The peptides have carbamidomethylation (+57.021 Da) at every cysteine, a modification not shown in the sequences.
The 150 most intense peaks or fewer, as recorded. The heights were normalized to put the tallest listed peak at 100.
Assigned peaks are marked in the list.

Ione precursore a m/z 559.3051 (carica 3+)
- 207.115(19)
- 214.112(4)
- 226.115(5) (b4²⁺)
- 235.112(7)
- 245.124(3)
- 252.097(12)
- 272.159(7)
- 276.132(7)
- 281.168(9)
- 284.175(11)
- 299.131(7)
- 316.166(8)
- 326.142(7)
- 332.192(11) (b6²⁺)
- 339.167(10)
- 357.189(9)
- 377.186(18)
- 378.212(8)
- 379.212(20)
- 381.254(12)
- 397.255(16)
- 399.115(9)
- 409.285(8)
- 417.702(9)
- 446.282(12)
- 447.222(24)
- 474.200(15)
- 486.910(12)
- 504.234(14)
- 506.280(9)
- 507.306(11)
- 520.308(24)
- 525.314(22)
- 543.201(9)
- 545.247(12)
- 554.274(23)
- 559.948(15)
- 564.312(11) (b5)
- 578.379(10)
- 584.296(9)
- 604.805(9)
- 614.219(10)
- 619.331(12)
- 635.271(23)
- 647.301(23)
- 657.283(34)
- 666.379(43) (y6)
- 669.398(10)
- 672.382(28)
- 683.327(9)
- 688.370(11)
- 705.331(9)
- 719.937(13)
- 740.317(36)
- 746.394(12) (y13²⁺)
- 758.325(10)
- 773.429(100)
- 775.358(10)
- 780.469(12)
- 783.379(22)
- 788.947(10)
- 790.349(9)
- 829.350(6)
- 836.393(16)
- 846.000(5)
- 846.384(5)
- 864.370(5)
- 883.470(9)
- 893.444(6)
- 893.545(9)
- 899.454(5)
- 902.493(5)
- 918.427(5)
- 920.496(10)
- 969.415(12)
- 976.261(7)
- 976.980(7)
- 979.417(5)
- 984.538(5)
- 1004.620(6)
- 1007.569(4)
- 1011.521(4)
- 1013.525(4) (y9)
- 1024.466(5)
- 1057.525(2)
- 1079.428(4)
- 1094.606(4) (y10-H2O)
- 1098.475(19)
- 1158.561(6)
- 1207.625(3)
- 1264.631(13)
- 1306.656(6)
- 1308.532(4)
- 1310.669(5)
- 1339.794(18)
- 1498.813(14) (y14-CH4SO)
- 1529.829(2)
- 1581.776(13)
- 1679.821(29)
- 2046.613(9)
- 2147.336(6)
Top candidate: LAEHIVSM(ox)LFTSIAK, 0.90
Modified residues: oxidation on M8
Calculated monoisotopic mass: 1674.9015 Da
Precursor mass error: -4.8 ppm

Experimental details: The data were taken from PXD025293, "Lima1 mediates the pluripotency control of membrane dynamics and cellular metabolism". The biological source of the sample is Mus musculus. Conditions of this sample: treatment: proximity-dependent biotinylation of Lima1 interactors; extract: anti-biotin antibody enrichment of biotinylated peptides. The proteins underwent trypsin digestion. Instrument: timsTOF Pro. These are deconvoluted peaks, so an ion of higher charge, the precursor included, can appear at its 1+ m/z.